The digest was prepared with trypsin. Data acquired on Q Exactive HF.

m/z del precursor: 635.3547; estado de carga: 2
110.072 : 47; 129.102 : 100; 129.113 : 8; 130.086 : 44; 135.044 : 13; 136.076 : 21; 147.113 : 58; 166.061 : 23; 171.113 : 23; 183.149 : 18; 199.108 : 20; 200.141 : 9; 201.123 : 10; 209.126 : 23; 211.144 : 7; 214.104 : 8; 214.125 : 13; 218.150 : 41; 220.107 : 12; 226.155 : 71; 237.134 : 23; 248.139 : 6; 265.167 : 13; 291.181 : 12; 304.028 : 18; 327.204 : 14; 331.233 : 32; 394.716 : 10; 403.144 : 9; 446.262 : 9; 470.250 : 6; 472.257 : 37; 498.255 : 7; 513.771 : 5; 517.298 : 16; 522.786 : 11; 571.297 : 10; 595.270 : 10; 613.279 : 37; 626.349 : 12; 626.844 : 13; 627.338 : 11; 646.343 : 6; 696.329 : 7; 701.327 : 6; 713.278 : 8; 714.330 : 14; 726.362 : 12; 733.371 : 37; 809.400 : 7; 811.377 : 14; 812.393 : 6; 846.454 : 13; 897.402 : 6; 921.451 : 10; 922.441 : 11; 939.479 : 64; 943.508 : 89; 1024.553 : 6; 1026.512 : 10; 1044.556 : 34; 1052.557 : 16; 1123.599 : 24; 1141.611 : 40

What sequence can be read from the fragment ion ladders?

The precursor is at m/z 635.3547, its charge is 2+, and its neutral mass is 1268.695 Da.

For the y series, read from the C-terminus and start from water plus a proton (19.018):
y1 147.113: +128.095 = K
y2 218.150: +71.037 = A
y3 331.233: +113.083 = L/I
y4 446.262: +115.029 = D
y5 517.298: +71.036 = A
y6 646.343: +129.045 = E
y7 733.371: +87.028 = S
y8 846.454: +113.083 = L/I
y9 943.508: +97.054 = P
y10 1044.556: +101.048 = T
y11 1141.611: +97.055 = P
What remains between the final y ion and the whole peptide (MH+)? 128.09 = K

Reading the b ions from the N-terminus, with a proton (1.007) as the start:
b2 226.155: +225.148 = a gap consistent with K + P
b3 327.204: +101.049 = T
b? 939.479: +612.275 = a gap of unknown composition
b? 1052.557: +113.078 = L/I
b? 1123.599: +71.042 = A
Remainder from the last b ion to MH+ minus water: 128.09 = K

KPTPLSEADIAK is the matched peptide, and its calculated mass is 1268.698 Da. Telling L from I takes more than these masses.

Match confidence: confident
Fragment ions: 129.102 y1-H2O+ | 130.086 y1-NH3+ | 147.113 y1+ | 171.113 int(PT-CO) | 183.149 int(PL-CO) | 199.108 int(PT) | 200.141 y2-H2O+ | 201.123 y2-NH3+ | 209.126 b2-NH3+ | 211.144 int(PL) | 218.150 y2+ | 226.155 b2+ | 327.204 b3+ | 331.233 y3+ | 403.144 int(SEAD) | 446.262 y4+ | 472.257 y9++ | 498.255 int(PLSEA) | 513.771 y10-H2O++ | 517.298 y5+ | 522.786 y10++ | 613.279 int(PLSEAD) | 626.349 precursor-H2O++ | 626.844 precursor-NH3++ | 646.343 y6+ | 733.371 y7+ | 846.454 y8+ | 922.441 b9-NH3+ | 939.479 b9+ | 943.508 y9+ | 1044.556 y10+ | 1052.557 b10+ | 1123.599 b11+ | 1141.611 y11+